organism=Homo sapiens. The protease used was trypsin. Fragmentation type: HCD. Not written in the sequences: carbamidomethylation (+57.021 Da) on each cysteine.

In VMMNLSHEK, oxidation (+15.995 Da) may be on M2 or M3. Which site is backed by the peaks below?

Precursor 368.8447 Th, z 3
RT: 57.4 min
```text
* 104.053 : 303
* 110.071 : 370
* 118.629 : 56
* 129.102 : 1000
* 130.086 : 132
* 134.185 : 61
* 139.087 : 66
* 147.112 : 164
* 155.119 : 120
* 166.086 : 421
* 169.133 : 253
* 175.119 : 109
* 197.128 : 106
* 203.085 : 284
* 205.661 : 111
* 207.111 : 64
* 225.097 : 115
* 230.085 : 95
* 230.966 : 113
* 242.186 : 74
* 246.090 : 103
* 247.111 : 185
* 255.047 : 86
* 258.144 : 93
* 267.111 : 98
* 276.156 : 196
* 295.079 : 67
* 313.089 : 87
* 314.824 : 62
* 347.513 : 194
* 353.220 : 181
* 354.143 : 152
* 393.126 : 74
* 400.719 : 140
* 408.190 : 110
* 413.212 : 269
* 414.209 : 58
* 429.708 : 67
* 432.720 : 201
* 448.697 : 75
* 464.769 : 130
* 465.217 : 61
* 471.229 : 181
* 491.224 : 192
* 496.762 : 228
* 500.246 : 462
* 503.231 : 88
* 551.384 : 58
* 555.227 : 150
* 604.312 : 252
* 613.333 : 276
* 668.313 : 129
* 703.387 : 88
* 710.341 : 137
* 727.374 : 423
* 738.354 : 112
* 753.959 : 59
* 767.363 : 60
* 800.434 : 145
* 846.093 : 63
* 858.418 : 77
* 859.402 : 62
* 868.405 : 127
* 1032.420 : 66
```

site: M2 | peptide: VM[Oxidation]MNLSHEK. Ion(s) b2 at 247.111, y7^2 at 429.708 and y7 at 858.418: match for M2, no match for M3.

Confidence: very strong
Fragment ions:
- 129.102: y1-H2O
- 500.246: y4
- 727.374: y6
- 110.071: H immonium
- 104.053: M immonium
- 613.333: y5
- 413.212: y3
- 276.156: y2
- 347.513: precursor-CH4SO^3
- 247.111: b2
- 471.229: y8-CH4SO^2
- 147.112: y1
- 354.143: int(SHE)
- 710.341: y6-NH3
- 130.086: y1-NH3
- 258.144: y2-H2O
- 503.231: y8^2
- 858.418: y7
- 393.126: int(M[Oxidation]MN)
- 429.708: y7^2
- 207.111: y3^2